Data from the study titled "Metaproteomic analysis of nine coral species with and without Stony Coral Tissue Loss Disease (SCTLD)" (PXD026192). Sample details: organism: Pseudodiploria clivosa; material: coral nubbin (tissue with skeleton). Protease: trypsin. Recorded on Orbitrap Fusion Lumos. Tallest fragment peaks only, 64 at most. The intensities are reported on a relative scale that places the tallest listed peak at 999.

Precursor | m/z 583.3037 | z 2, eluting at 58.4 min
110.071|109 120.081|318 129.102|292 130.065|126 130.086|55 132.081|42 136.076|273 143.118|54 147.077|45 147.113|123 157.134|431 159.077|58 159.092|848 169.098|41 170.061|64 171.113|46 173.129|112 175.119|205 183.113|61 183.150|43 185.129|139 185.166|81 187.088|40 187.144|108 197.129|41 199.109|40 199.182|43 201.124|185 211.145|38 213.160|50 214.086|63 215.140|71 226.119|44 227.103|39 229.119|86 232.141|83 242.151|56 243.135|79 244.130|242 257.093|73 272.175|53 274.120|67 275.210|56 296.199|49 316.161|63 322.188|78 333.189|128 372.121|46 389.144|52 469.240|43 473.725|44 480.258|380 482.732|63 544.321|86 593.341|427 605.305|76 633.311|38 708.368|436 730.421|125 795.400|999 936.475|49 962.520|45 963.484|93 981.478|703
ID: ALWSDIFTGR, probability 99%
Mods: none | Calculated mass: 1164.5928 Da | Intensity explained: 62% | Bond coverage: 8 of 9 | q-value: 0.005 | Measured neutral mass: 1164.593 Da
Assigned peaks:
175.119 y1
232.141 y2
333.189 y3
480.258 y4
593.341 y5
708.368 y6
795.400 y7
981.478 y8
185.129 b2
316.161 y3-NH3
482.732 y8-NH3++
157.134 a2
159.077 internal TG
201.124 internal DI-CO
229.119 internal DI
274.120 internal WS
389.144 internal WSD
120.081 imm F
159.092 imm W